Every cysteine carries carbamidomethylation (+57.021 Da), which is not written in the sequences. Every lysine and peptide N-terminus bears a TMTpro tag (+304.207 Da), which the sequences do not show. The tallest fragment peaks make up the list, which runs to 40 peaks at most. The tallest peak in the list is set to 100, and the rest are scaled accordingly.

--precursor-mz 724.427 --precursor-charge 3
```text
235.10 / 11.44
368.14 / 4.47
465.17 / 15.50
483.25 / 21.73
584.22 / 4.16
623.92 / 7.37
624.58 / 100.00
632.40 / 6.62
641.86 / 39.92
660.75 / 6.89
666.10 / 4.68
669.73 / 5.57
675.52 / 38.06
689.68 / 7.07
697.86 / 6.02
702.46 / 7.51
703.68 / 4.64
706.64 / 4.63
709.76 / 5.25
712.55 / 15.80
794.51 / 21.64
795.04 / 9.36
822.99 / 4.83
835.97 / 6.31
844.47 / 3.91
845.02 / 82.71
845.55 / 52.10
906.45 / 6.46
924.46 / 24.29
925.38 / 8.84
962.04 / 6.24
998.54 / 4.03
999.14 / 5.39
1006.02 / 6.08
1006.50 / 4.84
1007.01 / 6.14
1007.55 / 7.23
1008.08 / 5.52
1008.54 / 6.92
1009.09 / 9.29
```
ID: GQVIIKPGSVTPHTE
Match confidence: 90%
Modified residues: only the fixed ones | Chemical formula: C85[13C]14H165N21[15N]4O28 | Share of listed intensity explained: 64% | Cleavages seen: 6 of 14 | Organism: Streptomyces formicae | Cleavage: one end was not made by the enzyme | Residues the ladder does not order: G1-I4, I5-K6, P7-V10, P12-H13
Matched peaks: [(483.25, "y(4)"), (584.22, "y(5)"), (924.46, "y(9)"), (702.46, "b(4)"), (624.58, "b(6)(2+)"), (794.51, "b(10)(2+)"), (845.02, "b(11)(2+)"), (962.04, "b(13)(2+)"), (641.86, "b(13)(3+)"), (675.52, "b(14)(3+)"), (368.14, "y(3)-H2O"), (465.17, "y(4)-H2O"), (906.45, "y(9)-H2O"), (925.38, "y(9) 13C")]

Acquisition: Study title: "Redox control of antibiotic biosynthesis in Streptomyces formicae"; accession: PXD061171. Species: Streptomyces formicae. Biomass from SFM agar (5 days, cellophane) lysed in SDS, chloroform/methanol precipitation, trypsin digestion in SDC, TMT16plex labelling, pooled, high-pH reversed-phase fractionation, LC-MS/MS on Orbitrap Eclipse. Conditions of this sample: material: whole-cell biomass; medium: SFM agar; time: 5 days growth. Digestion protease: trypsin. How were the spectra acquired? On Orbitrap Eclipse, using CID. Low-resolution MS/MS; allow 0.5 m/z on fragment masses.